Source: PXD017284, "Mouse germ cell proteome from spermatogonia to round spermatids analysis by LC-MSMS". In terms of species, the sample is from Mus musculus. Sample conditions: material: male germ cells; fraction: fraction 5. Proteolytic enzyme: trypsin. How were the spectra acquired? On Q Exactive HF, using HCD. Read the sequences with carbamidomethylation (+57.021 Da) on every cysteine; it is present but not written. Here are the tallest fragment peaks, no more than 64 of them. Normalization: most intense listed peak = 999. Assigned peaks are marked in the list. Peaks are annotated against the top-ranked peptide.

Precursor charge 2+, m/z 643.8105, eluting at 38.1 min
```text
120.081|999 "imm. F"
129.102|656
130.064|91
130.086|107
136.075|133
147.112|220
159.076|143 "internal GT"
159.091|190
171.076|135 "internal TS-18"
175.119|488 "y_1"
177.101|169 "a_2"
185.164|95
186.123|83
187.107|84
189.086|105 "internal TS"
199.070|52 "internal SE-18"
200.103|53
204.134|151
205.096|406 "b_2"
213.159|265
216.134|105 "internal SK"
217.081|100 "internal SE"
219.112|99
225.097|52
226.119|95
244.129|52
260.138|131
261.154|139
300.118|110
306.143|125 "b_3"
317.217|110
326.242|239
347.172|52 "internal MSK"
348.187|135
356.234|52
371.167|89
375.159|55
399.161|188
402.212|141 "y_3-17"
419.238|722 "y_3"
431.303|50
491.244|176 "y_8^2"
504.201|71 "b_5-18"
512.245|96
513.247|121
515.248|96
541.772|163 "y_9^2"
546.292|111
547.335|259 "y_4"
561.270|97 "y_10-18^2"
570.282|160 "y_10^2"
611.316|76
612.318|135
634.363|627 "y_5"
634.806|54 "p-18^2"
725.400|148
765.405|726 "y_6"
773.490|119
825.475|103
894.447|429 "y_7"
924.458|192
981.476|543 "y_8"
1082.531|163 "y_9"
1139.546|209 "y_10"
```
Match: FGTSEMSKPFR [99%]
Molecular formula: C57H87N15O17S | Monoisotopic mass: 1285.6125 Da | Bonds covered: 9 of 10 | Protein match: E3 SUMO-protein ligase RanBP2 (Ranbp2, Q9ERU9) | Residues: 1538-1548 | Species: Mus musculus | Observed mass: 1285.606 Da | Residues the ladder does not order: P9-F10